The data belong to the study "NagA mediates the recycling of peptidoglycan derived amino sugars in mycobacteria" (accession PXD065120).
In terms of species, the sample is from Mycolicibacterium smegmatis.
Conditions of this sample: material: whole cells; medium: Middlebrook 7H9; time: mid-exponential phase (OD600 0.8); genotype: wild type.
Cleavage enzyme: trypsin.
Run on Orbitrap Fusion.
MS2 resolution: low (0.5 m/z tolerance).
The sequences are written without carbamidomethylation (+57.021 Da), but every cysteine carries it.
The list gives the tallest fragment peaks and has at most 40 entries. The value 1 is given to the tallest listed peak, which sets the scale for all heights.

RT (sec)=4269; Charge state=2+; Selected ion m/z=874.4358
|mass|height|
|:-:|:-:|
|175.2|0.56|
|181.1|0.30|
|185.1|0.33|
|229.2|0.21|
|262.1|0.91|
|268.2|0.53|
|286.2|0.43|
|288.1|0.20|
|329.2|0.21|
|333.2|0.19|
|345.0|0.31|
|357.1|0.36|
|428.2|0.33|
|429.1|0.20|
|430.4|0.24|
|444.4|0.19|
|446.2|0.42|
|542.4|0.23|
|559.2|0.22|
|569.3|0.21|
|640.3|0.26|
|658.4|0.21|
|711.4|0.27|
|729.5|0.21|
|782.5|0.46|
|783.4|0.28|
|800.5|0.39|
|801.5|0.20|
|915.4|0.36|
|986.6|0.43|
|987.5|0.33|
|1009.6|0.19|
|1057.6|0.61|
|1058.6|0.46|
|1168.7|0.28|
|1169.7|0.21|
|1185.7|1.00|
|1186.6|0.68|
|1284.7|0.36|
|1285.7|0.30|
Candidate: NM(ox)TTVQAADAAVEAAIR (prob. 99%)
Chemical formula: C71H122N22O27S
Monoisotopic mass: 1746.8570 Da
Share of listed intensity explained: 66%
Cleavages seen: 13 of 16
From protein: Methanol:N,N-dimethyl-4-nitrosoaniline oxidoreductase (MSMEI_6081, I7GAD7)
Neutral mass: 1746.857 Da
Residues the ladder does not order: N1-M2
Fragment assignments:
y1 175.2
b2 262.1
y2 288.1
y4 430.4
b4-H2O 446.2
y5-NH3 542.4
y5 559.2
y6-H2O 640.3
y6 658.4
y7-H2O 711.4
y7 729.5
y8 800.5
y8 iso1 801.5
y9 915.4
y10 986.6
y10 iso1 987.5
y11 1057.6
y11 iso1 1058.6
y12-NH3 1168.7
y12-NH3 iso1 1169.7
y12 1185.7
y12 iso1 1186.6
y13 1284.7
y13 iso1 1285.7